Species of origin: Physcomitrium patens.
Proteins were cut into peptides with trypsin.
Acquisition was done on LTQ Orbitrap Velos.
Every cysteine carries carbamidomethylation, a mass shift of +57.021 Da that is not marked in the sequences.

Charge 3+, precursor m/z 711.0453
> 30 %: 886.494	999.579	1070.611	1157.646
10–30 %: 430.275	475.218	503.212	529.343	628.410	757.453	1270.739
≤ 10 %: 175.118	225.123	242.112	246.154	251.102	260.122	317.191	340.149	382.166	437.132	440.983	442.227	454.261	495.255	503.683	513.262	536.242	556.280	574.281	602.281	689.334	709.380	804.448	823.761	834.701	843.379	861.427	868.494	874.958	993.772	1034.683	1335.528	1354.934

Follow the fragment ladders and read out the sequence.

The precursor ion at m/z 711.0453 carries charge 3+, so its neutral mass is 2130.114 Da.

The y series is read from the C-terminus and starts from water plus a proton (19.018):
y1 175.118: +156.100 = R
y2 246.154: +71.036 = A
y3 317.191: +71.037 = A
y4 430.275: +113.084 = L/I
y5 529.343: +99.068 = V
y6 628.410: +99.067 = V
y7 757.453: +129.043 = E
y8 886.494: +129.041 = E
y9 999.579: +113.085 = L/I
y10 1070.611: +71.032 = A
y11 1157.646: +87.035 = S
y12 1270.739: +113.093 = L/I
Step from the final y ion to the whole peptide (MH+): 860.38 = a gap of unknown composition

The b ladder begins at 1.007 (a proton) and is read from the N-terminus:
b? 225.123: +224.116 = a gap of unknown composition
b? 340.149: +115.026 = D
b? 503.212: +163.063 = Y
b? 602.281: +99.069 = V

Between the cleavages of b 602.281 and y 1270.739, by the precursor mass: 259.11 = a gap (could be C(+57.02) + V, or M + Q, in either order)

Result: <gap 224.116>DYV<gap 259.11>LSALEEVVLAAR, incomplete where a mass is shown. L = Leu or Ile.

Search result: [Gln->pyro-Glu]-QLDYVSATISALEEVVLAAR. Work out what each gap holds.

Gap 224.116 -> [Gln->pyro-Glu]-QL (224.116)
Gap 259.11 -> SAT (259.117)
The peptide's calculated mass is 2130.121 Da.

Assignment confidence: 99%
Assignments:
y1 175.118
b2 225.123
int(SAT-18) 242.112
y2 246.154
int(SAT) 260.122
y3 317.191
b3 340.149
y4 430.275
a4 475.218
b4 503.212
y5 529.343
a5 574.281
b5 602.281
y6 628.410
y7 757.453
b8-18 843.379
y8 886.494
y9 999.579
y10 1070.611
y11 1157.646
y12 1270.739